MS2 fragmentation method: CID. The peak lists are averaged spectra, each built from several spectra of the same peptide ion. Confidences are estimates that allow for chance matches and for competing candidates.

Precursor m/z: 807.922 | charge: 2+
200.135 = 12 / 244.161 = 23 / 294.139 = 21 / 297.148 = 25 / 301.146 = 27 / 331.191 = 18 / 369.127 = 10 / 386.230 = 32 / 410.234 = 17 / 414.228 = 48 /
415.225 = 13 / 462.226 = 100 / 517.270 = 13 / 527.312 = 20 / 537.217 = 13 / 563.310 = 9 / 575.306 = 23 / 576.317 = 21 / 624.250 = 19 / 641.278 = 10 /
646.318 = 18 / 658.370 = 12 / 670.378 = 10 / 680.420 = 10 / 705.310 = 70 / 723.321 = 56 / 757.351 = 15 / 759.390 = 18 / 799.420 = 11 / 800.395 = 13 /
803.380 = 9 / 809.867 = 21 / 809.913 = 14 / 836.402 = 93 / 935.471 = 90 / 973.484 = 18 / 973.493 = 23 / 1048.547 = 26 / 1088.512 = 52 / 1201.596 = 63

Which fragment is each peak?
ion	m/z
y10	1201.596
y9	1088.512
b4	414.228
a4	386.230
b3	301.146
y8	973.493
y2	244.161
b5	527.312
y5	646.318
y6	759.390
y3	331.191
b7	757.351
y4	517.270
b4 13C	415.225

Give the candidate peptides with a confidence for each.
VSNIIDDVLEWSPK - high

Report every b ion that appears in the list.
b3, b4, b5 and b7.

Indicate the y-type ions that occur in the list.
y2, y3, y4, y5, y6, y8, y9 and y10.

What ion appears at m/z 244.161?
The signal at m/z 244.161 corresponds to y2, namely the last 2 residues (PK), charge 1+.